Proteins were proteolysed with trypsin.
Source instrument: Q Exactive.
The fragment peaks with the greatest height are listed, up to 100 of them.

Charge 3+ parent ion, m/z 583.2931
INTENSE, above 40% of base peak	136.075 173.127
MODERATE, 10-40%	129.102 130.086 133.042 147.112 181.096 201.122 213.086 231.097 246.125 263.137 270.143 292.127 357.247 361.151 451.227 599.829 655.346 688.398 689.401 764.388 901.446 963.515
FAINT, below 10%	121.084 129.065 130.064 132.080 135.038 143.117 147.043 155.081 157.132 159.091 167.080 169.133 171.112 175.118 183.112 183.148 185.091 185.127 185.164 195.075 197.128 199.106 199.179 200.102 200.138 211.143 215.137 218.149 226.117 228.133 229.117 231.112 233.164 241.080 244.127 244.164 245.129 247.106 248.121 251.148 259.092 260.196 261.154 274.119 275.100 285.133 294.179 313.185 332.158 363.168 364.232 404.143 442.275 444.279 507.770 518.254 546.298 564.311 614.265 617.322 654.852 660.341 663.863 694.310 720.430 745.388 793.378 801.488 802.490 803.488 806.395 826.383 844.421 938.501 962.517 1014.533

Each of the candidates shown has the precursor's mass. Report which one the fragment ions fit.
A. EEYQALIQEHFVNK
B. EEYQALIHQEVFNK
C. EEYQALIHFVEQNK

C, which is EEYQALIHFVEQNK.

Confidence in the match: very high, 99%
Interpreted peaks:
y1	147.112
y2	261.154
y4	518.254
y5	617.322
y6	764.388
y7	901.446
y7 2+	451.227
y8	1014.533
y8 2+	507.770
y9 2+	564.311
y10 2+	599.829
y11 2+	663.863
y12 2+	745.388
b2	259.092
y1-H2O	129.102
y1-NH3	130.086
y2-NH3	244.127
y11-H2O 2+	654.852
y11-NH3 2+	655.346
b2-H2O	241.080
b3-H2O	404.143
a2	231.097
int QAL	313.185
int LIH	364.232
Y immonium	136.075